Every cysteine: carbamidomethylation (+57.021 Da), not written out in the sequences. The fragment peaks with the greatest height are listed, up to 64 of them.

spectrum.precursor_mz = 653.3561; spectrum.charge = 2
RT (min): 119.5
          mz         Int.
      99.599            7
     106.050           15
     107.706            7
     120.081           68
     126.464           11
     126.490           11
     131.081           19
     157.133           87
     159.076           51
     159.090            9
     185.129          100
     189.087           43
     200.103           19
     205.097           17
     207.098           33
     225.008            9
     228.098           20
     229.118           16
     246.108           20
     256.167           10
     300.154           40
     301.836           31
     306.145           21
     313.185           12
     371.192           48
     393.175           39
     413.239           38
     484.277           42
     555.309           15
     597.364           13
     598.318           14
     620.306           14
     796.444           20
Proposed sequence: ALLDALAQVFGTS
Posterior probability: 0.99
Precursor error: +0.0 ppm; Explained intensity: 83%; Cleavages seen: 6 of 12; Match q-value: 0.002; Source protein: AB hydrolase-1 domain-containing protein (SMACR_03595, A0A8S8ZZ64); Species: Sordaria macrospora; Neutral mass: 1304.698 Da; Order taken from the database: A1-L2, L3-D4, A7-G11
Explained peaks:
ion	m/z
y1	106.05
immonium F	120.08
int(GT-28)	131.08
a2	157.13
int(GT)	159.08
b2	185.13
y2-18	189.09
int(AQ)	200.10
int(FG)	205.10
y2	207.10
int(LD)	229.12
y3-18	246.11
int(ALA)	256.17
int(LDA)	300.15
int(FGT)	306.15
int(LAQ)	313.19
int(DALA)	371.19
y4-18	393.18
b4	413.24
b5	484.28
b6	597.36
y6-18	620.31

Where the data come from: Species: Sordaria macrospora. Enzyme used for proteolysis: trypsin.